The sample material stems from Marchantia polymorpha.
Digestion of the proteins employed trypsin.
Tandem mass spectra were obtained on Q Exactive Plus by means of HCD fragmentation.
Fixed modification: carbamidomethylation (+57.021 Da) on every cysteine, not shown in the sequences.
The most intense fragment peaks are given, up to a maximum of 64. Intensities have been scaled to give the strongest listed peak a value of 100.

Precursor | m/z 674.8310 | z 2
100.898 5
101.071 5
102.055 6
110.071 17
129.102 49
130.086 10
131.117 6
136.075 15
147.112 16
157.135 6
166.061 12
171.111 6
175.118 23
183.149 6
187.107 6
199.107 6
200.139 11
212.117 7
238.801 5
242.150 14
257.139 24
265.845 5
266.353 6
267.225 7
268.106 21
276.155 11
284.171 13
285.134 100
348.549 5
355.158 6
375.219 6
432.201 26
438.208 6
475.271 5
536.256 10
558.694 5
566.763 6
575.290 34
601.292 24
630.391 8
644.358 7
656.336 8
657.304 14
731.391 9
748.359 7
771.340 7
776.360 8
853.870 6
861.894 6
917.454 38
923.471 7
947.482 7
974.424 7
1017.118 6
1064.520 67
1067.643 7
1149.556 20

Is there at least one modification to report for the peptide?
No, none.

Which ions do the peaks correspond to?
285.134 is b2, 1064.520 is y10, 129.102 is y1-18, 917.454 is y9, 432.201 is b3, 601.292 is y11^2+, 257.139 is a2, 110.071 is Imm-H, 147.112 is y1, 276.155 is y2, 130.086 is y1-17, 731.391 is y7, 974.424 is b9, 644.358 is y6, 102.055 is Imm-E, 199.107 is internal PT, 375.219 is y3, 171.111 is internal AV

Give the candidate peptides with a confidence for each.
- FHFGESPTAVEK, probability 0.99

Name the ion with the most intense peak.
m/z: 285.134 | Ion: b2 | Description: the first 2 residues (FH), charge 1+

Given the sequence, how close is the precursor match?
The mass error is +1.1 ppm, as the calculated m/z is 674.8302.

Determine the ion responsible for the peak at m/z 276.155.
m/z 276.155 = y2; the last 2 residues (EK), charge 1+.

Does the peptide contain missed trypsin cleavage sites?
None were missed.